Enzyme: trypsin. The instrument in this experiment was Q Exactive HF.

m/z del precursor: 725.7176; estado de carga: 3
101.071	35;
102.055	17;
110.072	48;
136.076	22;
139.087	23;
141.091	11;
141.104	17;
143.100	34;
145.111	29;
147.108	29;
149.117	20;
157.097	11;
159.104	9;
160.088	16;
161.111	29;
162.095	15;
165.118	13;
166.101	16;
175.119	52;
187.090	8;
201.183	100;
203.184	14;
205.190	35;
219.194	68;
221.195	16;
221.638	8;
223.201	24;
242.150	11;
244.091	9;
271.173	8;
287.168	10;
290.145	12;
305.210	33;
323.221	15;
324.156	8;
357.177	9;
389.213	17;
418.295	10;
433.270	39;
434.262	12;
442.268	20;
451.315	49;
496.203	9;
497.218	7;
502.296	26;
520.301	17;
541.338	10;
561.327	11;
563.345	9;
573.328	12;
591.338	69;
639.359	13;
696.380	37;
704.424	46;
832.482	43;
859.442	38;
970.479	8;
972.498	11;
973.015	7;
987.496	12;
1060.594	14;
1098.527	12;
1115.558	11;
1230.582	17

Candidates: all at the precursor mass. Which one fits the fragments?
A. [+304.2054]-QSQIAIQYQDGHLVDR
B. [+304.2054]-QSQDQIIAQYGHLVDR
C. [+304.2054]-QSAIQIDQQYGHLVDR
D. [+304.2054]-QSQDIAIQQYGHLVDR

[+304.2054]-QSAIQIDQQYGHLVDR, listed as C.

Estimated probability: 99%
Peak labels:
* 101.071 = Imm-Q
* 110.072 = Imm-H
* 136.076 = Imm-Y
* 175.119 = y1
* 242.150 = int IQ
* 244.091 = int DQ
* 290.145 = y2
* 305.210 = whole tag
* 357.177 = int QID
* 389.213 = y3
* 433.270 = b1
* 502.296 = y4
* 520.301 = b2
* 563.345 = a3
* 573.328 = b3-H2O
* 591.338 = b3
* 639.359 = y5
* 696.380 = y6
* 704.424 = b4
* 832.482 = b5
* 859.442 = y7
* 970.479 = y8-NH3
* 987.496 = y8
* 1060.594 = b7
* 1098.527 = y9-NH3
* 1115.558 = y9
* 1230.582 = y10